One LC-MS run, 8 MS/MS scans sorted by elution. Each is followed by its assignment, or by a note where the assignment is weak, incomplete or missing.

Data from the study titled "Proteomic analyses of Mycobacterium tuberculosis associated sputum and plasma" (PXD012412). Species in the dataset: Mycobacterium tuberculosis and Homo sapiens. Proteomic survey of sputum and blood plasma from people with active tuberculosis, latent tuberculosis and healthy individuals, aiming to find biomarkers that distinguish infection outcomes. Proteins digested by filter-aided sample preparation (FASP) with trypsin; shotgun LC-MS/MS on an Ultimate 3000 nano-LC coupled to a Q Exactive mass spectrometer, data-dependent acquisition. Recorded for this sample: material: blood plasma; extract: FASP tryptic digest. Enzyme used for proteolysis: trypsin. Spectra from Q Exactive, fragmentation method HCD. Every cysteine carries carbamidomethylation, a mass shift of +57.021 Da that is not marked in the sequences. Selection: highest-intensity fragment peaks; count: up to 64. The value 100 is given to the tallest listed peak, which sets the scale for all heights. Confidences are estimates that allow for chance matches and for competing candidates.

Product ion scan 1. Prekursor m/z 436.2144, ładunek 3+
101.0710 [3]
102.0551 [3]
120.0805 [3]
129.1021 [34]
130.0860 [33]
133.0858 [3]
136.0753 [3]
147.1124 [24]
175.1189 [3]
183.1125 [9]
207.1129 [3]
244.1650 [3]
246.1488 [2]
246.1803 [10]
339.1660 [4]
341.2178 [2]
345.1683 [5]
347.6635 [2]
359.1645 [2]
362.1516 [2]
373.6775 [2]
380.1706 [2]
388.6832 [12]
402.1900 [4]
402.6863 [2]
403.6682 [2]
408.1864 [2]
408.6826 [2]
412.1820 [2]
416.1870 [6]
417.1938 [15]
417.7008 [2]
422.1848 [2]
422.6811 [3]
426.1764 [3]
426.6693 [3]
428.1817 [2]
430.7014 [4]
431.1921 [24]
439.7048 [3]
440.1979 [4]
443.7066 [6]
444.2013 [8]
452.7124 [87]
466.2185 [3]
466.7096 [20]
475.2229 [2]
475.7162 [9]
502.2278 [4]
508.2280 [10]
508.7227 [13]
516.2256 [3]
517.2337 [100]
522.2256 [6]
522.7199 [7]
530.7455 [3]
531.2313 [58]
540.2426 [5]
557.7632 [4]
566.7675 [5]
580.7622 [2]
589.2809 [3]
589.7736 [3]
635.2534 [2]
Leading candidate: no peptide assigned

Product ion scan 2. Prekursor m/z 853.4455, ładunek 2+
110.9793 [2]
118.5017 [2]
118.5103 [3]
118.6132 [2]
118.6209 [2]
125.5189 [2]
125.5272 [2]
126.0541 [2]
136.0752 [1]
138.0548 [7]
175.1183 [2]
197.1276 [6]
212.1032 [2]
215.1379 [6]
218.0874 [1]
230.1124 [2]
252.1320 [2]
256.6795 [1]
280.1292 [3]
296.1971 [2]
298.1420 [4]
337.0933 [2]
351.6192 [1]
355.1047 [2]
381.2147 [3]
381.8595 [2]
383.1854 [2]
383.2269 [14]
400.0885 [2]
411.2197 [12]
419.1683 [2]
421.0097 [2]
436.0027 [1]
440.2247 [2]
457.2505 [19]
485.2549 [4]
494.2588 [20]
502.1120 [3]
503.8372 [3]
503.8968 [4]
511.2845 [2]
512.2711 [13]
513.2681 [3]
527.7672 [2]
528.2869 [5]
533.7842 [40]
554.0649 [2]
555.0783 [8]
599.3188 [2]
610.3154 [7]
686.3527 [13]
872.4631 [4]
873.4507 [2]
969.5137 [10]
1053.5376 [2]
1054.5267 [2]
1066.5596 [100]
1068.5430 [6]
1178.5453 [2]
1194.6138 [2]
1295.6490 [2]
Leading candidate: N(deam)VPVTEENKKEYVR
Chance of being right: 0.15
Close rivals: NVPVTEENKKEYVR with an M+1 precursor (0.10); other (0.75)
Annotation (top candidate): 136.08 (immonium Y), 175.12 (y1), 383.23 (a4), 411.22 (b4), 494.26 (b5-H2O), 512.27 (b5), 1194.61 (y9), 1295.65 (y10)

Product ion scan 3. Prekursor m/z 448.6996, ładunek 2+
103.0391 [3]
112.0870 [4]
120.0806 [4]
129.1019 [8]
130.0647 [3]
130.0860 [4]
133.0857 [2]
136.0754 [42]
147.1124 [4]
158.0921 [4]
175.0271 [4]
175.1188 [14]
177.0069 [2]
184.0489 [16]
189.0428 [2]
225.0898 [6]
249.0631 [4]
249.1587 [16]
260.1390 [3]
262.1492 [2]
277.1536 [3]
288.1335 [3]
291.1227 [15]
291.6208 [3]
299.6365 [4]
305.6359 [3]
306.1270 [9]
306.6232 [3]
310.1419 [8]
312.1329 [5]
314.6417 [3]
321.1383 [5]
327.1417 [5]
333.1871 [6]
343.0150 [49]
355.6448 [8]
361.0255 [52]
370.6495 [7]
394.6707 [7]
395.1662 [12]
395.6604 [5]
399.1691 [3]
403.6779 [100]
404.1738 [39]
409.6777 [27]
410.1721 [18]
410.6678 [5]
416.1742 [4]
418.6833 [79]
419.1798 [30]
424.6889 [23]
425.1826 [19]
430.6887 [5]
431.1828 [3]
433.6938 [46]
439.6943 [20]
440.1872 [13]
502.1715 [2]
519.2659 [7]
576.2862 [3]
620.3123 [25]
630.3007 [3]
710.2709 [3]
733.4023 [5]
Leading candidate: QSCWASR with an M+2 precursor
Chance of being right: 0.55
Close rivals: other (0.45)
Annotation: 112.09 (immonium R-NH3), 158.09 (y1-NH3), 175.12 (y1), 260.14 (y4^2), 262.15 (y2), 333.19 (y3), 519.27 (y4)

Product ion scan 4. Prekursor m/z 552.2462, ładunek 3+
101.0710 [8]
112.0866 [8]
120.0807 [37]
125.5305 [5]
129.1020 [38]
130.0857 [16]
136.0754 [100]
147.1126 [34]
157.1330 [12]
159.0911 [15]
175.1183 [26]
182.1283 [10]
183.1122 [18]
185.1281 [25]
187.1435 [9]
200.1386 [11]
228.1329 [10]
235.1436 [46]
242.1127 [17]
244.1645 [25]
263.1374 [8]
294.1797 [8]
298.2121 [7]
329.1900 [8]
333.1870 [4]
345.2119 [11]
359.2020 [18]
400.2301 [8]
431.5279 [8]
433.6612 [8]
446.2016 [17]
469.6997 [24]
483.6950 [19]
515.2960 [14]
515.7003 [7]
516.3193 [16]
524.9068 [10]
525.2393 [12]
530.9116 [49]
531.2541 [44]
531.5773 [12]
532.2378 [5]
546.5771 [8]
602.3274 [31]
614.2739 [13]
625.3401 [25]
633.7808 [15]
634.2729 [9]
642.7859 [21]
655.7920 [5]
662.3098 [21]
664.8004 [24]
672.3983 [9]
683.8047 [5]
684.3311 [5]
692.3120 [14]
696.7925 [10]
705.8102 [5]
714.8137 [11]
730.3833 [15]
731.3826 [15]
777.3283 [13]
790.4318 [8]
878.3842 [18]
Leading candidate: unassigned

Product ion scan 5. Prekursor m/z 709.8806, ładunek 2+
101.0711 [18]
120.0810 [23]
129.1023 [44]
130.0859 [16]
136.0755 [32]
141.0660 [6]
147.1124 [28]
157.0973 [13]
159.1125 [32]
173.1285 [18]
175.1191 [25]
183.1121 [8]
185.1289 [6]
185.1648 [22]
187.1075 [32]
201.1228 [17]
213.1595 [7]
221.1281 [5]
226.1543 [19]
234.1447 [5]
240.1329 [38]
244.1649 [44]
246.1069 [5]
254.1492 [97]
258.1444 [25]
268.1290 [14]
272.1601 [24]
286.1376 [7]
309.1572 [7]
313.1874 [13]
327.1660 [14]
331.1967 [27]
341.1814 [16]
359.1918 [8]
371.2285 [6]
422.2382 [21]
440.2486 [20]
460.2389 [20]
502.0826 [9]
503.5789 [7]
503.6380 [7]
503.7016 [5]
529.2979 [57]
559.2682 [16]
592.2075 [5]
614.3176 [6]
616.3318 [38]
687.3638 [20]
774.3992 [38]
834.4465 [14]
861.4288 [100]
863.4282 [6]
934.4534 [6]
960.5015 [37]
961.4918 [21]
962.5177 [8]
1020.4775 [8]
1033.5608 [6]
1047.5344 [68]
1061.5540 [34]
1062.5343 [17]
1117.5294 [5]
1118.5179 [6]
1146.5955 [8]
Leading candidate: KEIFRWPESPK with an M+2 precursor
Chance of being right: 0.90
Annotation: 120.08 (immonium F), 129.10 (y1-H2O), 130.09 (y1-NH3), 147.11 (y1), 226.15 (y2-H2O), 240.13 (b2-H2O), 244.16 (y2), 258.14 (b2), 313.19 (y3-H2O), 331.20 (y3), 371.23 (b3), 460.24 (y4)

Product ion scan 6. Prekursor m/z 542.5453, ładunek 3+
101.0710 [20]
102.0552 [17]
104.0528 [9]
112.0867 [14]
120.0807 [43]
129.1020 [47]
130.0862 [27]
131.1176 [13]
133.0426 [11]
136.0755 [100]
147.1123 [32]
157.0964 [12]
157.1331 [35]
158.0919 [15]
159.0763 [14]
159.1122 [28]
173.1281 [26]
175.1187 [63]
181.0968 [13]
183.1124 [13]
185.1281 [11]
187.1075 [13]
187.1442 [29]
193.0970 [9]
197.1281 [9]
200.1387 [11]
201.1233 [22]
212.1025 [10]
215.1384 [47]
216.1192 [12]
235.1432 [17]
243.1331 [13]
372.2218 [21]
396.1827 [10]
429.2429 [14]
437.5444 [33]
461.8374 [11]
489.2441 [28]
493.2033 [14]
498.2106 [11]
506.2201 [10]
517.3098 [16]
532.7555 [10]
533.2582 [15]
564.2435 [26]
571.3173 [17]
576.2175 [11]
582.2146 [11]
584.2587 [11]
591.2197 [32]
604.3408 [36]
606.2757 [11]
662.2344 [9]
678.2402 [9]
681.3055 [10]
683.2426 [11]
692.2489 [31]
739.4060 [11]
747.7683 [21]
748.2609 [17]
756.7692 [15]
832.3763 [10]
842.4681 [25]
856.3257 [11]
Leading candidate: LESDVSAQMEYCR, carrying a calcium ion in place of two protons (+37.947 Da) at an undetermined site
Chance of being right: 0.25
Close rivals: other (0.75)
Annotation: 101.07 (immonium Q), 102.06 (immonium E), 104.05 (immonium M), 112.09 (immonium R-NH3), 133.04 (immonium C(cam)), 136.08 (immonium Y), 158.09 (y1-NH3), 175.12 (y1), 215.14 (a2), 243.13 (b2), 461.84 (y11^3), 498.21 (y3), 582.21 (y9-H2O^2), 591.22 (y9^2), 683.24 (y11-H2O^2), 692.25 (y11^2), 747.77 (y12-H2O^2), 748.26 (y12-NH3^2), 756.77 (y12^2)

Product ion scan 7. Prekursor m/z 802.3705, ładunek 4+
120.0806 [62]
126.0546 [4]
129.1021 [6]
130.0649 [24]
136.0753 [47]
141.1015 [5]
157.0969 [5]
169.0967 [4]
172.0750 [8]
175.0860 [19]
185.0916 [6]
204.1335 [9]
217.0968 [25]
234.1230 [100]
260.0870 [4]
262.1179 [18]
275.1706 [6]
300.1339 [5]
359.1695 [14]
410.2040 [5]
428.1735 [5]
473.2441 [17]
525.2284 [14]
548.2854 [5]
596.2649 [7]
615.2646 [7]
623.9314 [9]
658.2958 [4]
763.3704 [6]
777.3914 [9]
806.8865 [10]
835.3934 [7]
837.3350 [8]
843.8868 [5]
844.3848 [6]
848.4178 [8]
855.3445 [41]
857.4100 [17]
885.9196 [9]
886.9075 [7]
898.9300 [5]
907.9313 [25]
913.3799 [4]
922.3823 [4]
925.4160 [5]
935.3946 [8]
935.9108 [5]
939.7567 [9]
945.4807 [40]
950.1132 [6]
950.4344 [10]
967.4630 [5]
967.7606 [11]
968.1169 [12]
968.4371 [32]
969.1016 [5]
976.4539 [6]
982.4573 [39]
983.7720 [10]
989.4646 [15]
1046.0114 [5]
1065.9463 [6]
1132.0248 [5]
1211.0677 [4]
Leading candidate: no reliable match

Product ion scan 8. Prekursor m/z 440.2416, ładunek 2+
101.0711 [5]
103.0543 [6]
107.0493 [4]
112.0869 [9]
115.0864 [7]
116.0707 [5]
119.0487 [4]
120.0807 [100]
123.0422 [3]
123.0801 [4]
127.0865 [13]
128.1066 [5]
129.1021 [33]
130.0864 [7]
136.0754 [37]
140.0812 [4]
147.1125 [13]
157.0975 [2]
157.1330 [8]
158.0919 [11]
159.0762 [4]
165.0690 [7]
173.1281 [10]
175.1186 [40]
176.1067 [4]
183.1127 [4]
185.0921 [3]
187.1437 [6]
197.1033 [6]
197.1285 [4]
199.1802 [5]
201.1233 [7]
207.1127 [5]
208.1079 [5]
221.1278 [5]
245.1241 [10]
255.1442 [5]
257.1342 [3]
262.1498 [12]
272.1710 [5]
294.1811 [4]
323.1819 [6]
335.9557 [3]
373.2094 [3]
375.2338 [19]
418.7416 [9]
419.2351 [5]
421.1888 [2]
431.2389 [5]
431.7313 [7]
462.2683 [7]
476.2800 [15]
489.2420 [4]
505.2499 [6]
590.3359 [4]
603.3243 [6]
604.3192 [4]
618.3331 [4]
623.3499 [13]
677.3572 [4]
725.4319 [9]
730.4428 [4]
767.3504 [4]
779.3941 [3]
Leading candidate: (carb)-GRFTISR
Chance of being right: 0.80
Close rivals: other (0.20)
Annotation: 112.09 (immonium R-NH3), 120.08 (immonium F), 158.09 (y1-NH3), 173.13 (internal IS-CO), 175.12 (y1), 183.11 (internal IS-H2O), 201.12 (internal IS), 245.12 (y2-NH3), 257.13 (b2), 262.15 (y2), 375.23 (y3), 431.24 (parent-H2O^2), 431.73 (parent-NH3^2), 476.28 (y4), 505.25 (b4), 590.34 (a5), 618.33 (b5), 623.35 (y5)